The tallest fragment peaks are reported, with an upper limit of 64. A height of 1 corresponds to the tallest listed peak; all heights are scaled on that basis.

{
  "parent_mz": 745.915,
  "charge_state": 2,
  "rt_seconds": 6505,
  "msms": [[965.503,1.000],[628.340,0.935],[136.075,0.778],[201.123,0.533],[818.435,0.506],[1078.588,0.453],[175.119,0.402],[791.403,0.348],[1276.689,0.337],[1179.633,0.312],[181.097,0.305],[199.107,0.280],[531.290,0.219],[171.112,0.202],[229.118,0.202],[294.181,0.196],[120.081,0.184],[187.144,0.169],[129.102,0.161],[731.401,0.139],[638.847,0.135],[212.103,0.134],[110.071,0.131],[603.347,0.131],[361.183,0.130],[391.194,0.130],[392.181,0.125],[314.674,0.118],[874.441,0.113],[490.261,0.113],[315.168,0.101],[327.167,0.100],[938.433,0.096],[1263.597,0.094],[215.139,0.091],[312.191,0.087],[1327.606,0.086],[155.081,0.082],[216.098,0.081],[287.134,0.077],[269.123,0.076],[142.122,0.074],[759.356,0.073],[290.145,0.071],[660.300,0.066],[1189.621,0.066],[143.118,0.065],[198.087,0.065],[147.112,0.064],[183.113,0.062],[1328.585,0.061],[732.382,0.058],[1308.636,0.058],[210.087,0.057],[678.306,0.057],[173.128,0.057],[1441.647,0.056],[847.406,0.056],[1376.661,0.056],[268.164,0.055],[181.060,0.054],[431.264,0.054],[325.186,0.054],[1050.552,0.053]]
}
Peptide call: LTPTIFSQIVSER
Confidence: 0.99
Mods: none | Chemical formula: C67H111N17O21 | Calculated monoisotopic mass: 1489.8140 Da | Backbone bonds with an ion: 10 of 12 | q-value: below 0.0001 | Protein match: Cytosol aminopeptidase (MEDL_52627, A0A8S3U8W7) | Protein positions: 217-229 | Residues whose order the peaks leave open: L1-T2, S11-E12
Peak assignments:
965.503 → y8
818.435 → y7
1078.588 → y9
175.119 → y1
1276.689 → y11
1179.633 → y10
181.097 → internal TP-H2O
199.107 → internal TP
171.112 → internal TP-CO
294.181 → b3-H2O
120.081 → immonium F
187.144 → a2
731.401 → y6
638.847 → y11++
603.347 → y5
391.194 → y3
490.261 → y4
215.139 → b2
312.191 → b3
216.098 → internal SQ
287.134 → y2-NH3
198.087 → internal SQ-H2O

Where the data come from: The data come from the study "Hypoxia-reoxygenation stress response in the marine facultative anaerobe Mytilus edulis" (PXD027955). Sample source (organism): Mytilus edulis. Digestion protease: trypsin. Which instrument? Q Exactive.